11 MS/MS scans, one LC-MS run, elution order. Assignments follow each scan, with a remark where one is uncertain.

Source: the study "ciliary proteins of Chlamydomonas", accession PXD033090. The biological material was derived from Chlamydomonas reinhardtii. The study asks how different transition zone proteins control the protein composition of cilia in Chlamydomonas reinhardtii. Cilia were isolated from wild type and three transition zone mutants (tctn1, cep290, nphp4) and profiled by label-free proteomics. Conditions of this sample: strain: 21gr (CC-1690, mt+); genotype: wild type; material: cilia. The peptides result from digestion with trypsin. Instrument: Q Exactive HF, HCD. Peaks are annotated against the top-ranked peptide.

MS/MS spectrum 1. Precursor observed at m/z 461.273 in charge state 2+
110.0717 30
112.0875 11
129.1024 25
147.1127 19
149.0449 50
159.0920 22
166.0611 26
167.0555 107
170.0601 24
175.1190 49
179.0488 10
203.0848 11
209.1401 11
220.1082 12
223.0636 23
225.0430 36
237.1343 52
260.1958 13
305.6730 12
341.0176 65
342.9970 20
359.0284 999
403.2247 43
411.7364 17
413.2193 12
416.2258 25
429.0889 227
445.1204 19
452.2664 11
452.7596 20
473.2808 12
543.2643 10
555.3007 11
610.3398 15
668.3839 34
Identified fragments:
175.1190,y1 +R
416.2258,y4 +PGS
411.7364,y7 2+ +HLR
237.1343,b2 +VH
555.3007,y5-NH3
668.3839,y6-NH3
403.2247,y7-NH3 2+
209.1401,a2
452.2664,prec-H2O 2+
452.7596,prec-NH3 2+
110.0717,imm H
112.0875,imm R-NH3
Sequences that fit:
1) VHLRPGSR (confidence 90%)
Mods: none | Elemental formula: C39H68N16O10 | Bond coverage: 4 of 7 | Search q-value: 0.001

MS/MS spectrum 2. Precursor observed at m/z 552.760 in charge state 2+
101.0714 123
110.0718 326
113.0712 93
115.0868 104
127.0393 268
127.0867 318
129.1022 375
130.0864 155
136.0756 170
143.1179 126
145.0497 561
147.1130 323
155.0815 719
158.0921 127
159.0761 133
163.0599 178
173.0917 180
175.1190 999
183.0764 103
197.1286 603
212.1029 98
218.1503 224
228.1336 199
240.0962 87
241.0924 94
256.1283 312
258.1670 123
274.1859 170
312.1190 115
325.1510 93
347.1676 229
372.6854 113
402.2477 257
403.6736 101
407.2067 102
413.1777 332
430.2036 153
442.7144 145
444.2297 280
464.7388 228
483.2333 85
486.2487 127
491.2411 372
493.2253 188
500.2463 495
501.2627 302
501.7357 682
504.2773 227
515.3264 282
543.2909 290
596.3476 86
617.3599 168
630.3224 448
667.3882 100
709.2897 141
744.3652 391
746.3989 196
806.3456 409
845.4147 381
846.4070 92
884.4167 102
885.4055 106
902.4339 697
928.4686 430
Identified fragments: nothing assigned
Sequences that fit: no reliable match

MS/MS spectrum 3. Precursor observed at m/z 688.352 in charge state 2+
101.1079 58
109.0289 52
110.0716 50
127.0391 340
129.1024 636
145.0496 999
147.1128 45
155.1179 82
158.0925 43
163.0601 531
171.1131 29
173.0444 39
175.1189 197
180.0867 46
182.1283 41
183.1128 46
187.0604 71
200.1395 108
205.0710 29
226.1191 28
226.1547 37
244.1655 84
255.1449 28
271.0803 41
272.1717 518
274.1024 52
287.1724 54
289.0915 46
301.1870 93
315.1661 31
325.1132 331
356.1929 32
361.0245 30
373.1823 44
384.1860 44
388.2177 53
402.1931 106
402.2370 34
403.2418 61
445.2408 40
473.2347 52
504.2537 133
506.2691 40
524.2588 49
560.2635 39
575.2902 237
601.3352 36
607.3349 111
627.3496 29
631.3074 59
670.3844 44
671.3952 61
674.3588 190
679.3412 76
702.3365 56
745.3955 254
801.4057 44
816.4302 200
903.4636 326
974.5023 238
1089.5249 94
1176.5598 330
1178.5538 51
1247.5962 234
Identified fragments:
175.1189,y1 +R
1176.5598,y13
1247.5962,y14 +A
200.1395,b2 +KA
301.1870,b3 +T
388.2177,b4 +S
445.2408,b5 +G
158.0925,y1-NH3
182.1283,b2-H2O
183.1128,b2-NH3
627.3496,b7-H2O
101.1079,a1
679.3412,prec-H2O 2+
Sequences that fit:
1) KATSGLSGGGAAQDR (confidence 95%)
Mods: none | Elemental formula: C54H94N20O22 | Bond coverage: 6 of 14 | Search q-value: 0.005

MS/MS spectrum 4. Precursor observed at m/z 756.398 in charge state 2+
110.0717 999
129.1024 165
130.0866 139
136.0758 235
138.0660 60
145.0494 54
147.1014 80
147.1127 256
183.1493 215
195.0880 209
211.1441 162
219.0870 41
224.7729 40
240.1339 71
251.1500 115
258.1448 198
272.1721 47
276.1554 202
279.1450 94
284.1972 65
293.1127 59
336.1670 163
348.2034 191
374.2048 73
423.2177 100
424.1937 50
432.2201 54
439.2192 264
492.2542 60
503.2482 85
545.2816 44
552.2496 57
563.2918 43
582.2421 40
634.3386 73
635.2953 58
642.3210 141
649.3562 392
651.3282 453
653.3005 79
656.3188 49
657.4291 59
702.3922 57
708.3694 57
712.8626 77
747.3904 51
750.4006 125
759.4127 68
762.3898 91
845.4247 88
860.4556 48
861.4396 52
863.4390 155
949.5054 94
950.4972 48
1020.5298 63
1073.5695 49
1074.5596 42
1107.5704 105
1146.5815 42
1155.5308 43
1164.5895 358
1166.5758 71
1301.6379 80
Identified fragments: nothing assigned
Sequences that fit: not identified

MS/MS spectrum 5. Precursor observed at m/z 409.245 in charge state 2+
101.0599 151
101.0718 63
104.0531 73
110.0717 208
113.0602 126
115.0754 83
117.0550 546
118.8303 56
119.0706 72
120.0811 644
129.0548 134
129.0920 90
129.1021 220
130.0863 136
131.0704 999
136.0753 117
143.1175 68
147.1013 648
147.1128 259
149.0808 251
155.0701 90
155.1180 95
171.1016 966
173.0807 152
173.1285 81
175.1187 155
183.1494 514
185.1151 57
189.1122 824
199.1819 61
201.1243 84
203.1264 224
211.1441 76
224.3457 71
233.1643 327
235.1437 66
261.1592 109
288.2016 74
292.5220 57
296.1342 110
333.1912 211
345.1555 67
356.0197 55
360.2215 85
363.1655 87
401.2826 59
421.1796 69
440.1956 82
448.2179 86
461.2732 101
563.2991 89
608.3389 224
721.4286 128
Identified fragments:
147.1128,y1 +K
261.1592,y2 +N
360.2215,y3 +V
461.2732,y4 +T
129.1021,y1-H2O
130.0863,y1-NH3
211.1441,b2-NH3
Sequences that fit:
1) KVETVNK (confidence 70%)
2) none of these (confidence 30%)

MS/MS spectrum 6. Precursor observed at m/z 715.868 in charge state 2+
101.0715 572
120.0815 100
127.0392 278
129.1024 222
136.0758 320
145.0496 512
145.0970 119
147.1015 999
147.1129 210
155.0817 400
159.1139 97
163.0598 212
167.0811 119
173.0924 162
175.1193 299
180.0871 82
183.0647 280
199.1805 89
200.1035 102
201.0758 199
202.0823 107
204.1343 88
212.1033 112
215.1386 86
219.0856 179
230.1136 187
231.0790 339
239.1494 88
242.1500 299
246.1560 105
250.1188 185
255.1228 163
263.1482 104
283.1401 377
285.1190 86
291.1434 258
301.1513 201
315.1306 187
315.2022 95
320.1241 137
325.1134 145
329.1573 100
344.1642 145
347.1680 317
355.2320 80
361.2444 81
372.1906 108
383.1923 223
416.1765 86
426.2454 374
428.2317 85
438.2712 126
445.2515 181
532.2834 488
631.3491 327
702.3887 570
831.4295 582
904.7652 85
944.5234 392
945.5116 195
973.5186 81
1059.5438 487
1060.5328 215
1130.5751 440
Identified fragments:
175.1193,y1 +R
246.1560,y2 +A
445.2515,y5 +AGA
532.2834,y6 +S
631.3491,y7 +V
702.3887,y8 +A
831.4295,y9 +E
944.5234,y10 +L
1059.5438,y11 +D
1130.5751,y12 +A
173.0924,b2 +AT
301.1513,b3 +Q
372.1906,b4 +A
428.2317,y5-NH3
155.0817,b2-H2O
283.1401,b3-H2O
145.0970,a2
200.1035,internal-AGA
315.1306,internal-QAD
416.1765,internal-TQAD
101.0715,imm Q
Sequences that fit:
1) ATQADLEAVSAGAAR (confidence 99%)
Mods: none | Elemental formula: C58H99N19O23 | Bond coverage: 11 of 14 | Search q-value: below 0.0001

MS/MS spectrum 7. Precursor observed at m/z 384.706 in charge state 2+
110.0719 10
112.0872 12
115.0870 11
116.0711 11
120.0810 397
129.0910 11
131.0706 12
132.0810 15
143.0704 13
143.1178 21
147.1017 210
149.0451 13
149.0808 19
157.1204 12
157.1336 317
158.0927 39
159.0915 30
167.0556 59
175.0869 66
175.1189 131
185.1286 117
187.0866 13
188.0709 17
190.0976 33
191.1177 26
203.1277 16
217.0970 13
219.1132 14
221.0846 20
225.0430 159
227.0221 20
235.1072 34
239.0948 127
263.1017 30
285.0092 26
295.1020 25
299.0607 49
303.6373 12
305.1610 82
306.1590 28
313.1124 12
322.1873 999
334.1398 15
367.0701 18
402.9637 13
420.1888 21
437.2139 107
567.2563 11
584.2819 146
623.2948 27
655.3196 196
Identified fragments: nothing assigned
Sequences that fit: no peptide assigned

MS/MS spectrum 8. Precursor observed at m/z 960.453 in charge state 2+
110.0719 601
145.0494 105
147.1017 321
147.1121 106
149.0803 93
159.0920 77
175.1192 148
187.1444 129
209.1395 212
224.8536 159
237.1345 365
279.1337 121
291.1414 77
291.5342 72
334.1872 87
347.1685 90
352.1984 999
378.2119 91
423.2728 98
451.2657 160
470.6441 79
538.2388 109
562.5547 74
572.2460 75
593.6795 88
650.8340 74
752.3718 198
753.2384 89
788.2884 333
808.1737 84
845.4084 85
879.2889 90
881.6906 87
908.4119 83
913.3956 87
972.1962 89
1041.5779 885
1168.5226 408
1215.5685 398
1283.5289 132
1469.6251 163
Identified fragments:
147.1121,y1 +K
913.3956,y8
1168.5226,y11 +PAS
1469.6251,y13 +WD
352.1984,b3 +TLH
451.2657,b4 +V
752.3718,b6 +WD
334.1872,b3-H2O
187.1444,a2
423.2728,a4
538.2388,internal-HVWD
110.0719,imm H
159.0920,imm W
Sequences that fit:
1) TLHVWDPASGEYMANTK (confidence 80%)
2) none of these (confidence 20%)

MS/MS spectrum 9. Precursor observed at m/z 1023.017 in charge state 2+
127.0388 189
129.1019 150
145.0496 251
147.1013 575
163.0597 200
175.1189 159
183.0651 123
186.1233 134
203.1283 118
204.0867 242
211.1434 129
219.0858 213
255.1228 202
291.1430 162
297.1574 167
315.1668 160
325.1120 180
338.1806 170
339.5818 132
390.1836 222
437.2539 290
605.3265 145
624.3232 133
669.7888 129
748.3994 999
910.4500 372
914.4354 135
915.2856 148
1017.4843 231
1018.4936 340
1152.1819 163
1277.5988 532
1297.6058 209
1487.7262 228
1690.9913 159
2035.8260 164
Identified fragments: nothing assigned
Sequences that fit: no confident match

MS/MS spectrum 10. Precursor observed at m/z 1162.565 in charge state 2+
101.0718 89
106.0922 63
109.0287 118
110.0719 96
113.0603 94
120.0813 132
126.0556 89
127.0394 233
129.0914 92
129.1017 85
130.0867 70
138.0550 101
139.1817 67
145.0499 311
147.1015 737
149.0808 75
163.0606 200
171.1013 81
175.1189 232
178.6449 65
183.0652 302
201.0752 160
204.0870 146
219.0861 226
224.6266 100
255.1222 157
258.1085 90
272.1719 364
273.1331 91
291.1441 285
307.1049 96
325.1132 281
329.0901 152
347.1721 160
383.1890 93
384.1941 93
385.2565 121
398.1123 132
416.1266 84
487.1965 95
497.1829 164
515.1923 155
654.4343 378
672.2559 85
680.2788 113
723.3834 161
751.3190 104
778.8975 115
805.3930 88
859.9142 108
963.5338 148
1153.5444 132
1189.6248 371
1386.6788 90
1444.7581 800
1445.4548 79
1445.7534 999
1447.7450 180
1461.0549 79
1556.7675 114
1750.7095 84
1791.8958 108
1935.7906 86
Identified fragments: nothing assigned
Sequences that fit: unassigned

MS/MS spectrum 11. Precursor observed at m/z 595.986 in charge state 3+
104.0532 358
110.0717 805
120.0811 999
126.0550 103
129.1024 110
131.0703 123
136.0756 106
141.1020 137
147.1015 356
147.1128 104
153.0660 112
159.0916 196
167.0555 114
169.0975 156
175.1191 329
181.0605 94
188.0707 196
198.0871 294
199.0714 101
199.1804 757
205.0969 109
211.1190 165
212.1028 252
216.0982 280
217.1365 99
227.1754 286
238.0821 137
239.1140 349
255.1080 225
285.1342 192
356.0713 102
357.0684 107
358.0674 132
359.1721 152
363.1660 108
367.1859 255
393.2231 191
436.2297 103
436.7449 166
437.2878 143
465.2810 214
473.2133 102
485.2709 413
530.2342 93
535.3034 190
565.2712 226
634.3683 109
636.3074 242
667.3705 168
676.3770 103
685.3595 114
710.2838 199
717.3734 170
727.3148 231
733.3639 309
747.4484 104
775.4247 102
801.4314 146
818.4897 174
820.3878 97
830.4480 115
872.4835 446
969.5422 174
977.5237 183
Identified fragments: nothing assigned
Sequences that fit: unassigned